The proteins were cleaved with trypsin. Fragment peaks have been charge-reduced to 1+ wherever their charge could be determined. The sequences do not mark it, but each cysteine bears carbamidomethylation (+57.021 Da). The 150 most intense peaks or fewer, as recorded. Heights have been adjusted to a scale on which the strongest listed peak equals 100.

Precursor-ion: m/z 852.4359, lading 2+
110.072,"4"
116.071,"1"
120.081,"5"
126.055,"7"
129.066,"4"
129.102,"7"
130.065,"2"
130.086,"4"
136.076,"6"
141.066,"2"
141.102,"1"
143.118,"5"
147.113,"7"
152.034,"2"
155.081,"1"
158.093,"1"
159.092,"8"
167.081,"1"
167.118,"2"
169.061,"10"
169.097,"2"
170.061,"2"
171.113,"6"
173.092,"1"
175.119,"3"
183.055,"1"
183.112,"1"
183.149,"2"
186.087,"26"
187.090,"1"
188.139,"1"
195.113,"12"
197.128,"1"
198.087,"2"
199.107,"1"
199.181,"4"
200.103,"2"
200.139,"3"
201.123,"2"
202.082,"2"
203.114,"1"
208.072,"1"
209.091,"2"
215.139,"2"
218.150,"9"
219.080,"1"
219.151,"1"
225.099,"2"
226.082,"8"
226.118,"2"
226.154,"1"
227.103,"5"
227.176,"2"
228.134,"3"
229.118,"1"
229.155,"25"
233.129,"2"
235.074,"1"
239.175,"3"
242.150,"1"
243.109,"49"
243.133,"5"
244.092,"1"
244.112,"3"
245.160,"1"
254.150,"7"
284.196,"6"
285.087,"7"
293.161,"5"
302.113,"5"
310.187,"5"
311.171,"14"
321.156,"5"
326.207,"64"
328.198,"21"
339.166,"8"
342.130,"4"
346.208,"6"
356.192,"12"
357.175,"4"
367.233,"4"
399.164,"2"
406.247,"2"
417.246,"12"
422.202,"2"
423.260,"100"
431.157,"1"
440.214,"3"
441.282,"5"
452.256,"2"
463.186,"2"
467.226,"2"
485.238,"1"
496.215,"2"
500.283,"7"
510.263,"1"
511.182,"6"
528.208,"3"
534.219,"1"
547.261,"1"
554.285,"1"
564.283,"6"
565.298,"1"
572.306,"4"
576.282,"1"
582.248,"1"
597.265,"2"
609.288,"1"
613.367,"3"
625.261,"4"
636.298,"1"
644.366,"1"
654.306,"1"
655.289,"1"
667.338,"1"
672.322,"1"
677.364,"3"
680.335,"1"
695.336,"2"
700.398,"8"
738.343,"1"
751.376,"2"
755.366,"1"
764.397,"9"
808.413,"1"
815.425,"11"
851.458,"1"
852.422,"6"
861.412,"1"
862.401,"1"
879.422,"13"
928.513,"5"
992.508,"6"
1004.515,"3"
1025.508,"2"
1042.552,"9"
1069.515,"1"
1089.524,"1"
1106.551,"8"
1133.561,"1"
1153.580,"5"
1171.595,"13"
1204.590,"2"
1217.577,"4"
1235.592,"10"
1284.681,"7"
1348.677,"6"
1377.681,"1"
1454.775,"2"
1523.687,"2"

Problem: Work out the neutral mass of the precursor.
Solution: Take the m/z, subtract 1.00728, multiply what remains by 2, and you get 1702.857 Da.

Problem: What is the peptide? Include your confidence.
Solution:
1) GQGLIENLDSLM[+15.9949]AQAK, 99%

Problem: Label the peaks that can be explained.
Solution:
| m/z | ion |
|---|---|
| 129.102 | y1-H2O |
| 130.086 | y1-NH3 |
| 147.113 | y1 |
| 158.093 | a2 |
| 169.061 | b2-NH3 |
| 186.087 | b2 |
| 187.090 | b2+i |
| 200.139 | y2-H2O |
| 201.123 | y2-NH3 |
| 218.150 | y2 |
| 219.151 | y2+i |
| 225.099 | b3-H2O |
| 226.082 | b3-NH3 |
| 243.109 | b3 |
| 244.112 | b3+i |
| 284.196 | GLI internal |
| 328.198 | y3-H2O |
| 339.166 | b4-NH3 |
| 346.208 | y3 |
| 356.192 | b4 |
| 357.175 | IEN internal |
| 417.246 | y4 |
| 440.214 | y8(2+) |
| 463.186 | DSLM[+15.9949] internal |
| 500.283 | y5-CH4SO |
| 564.283 | y5 |
| 613.367 | y6-CH4SO |
| 677.364 | y6 |
| 695.336 | b7-NH3 |
| 700.398 | y7-CH4SO |
| 751.376 | y14-NH3(2+) |
| 764.397 | y7 |
| 808.413 | b8-NH3 |
| 815.425 | y8-CH4SO |
| 861.412 | y8-H2O |
| 862.401 | y8-NH3 |
| 879.422 | y8 |
| 928.513 | y9-CH4SO |
| 992.508 | y9 |
| 1042.552 | y10-CH4SO |
| 1089.524 | y10-NH3 |
| 1106.551 | y10 |
| 1171.595 | y11-CH4SO |
| 1217.577 | y11-H2O |
| 1235.592 | y11 |
| 1284.681 | y12-CH4SO |
| 1348.677 | y12 |
| 1454.775 | y14-CH4SO |

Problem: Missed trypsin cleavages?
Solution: No missed cleavages.